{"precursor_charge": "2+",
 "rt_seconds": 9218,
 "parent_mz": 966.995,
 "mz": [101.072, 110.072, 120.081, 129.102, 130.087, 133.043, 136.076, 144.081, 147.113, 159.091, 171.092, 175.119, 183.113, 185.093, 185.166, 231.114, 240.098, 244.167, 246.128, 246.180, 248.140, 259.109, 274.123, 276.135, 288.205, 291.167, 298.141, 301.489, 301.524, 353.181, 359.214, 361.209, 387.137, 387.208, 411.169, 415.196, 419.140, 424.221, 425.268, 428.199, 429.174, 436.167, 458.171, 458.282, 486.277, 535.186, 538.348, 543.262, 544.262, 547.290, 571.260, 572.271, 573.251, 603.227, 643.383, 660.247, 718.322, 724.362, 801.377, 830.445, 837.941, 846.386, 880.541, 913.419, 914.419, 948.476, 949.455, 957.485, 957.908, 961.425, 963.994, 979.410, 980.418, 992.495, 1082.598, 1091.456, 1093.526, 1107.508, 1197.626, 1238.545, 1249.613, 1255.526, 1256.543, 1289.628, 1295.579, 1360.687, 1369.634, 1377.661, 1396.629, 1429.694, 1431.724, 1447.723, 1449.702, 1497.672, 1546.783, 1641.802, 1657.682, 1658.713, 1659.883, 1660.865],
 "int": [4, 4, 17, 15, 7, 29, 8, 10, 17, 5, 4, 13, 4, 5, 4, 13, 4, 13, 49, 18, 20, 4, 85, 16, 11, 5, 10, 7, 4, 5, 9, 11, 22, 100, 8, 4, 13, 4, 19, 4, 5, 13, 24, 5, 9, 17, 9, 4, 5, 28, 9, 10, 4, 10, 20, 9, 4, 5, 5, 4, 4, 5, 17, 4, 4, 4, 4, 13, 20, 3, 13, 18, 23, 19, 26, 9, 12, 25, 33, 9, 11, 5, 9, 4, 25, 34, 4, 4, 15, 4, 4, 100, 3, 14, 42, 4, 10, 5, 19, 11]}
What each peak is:
* 175.119 = y(1)
* 288.205 = y(2)
* 425.268 = y(3)
* 538.348 = y(4)
* 880.541 = y(7)
* 1082.598 = y(9)
* 1197.626 = y(10)
* 1360.687 = y(11)
* 1447.723 = y(12)
* 724.362 = y(12)++
* 1546.783 = y(13)
* 1659.883 = y(14)
* 830.445 = y(14)++
* 274.123 = b(2)
* 387.208 = b(3)
* 486.277 = b(4)
* 133.043 = a(1)
* 246.128 = a(2)
* 359.214 = a(3)
* 458.282 = a(4)
* 419.140 = int DSDT
* 101.072 = imm. Q
* 110.072 = imm. H
* 136.076 = imm. Y
Best hit: C(+57.02)LLVSYDSDTQLLHLR (prob. 0.99)
Modified residues: carbamidomethylation on C1; Molecular formula: C84H137N23O27S; Intensity explained: 47%; Backbone bonds with an ion: 11 of 15; Protein: Peter pan homolog (LOC107051197, A0A8V0X785); Taxon: Gallus gallus; Stretches of unproven order: C1-L2, S8-D9, T10-L12

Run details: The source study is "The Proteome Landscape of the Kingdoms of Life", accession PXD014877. Conditions of this sample: organism: Gallus gallus; fraction: high-pH fraction 7. The peptides come from proteins digested with trypsin. Data were collected with HCD fragmentation on Q Exactive.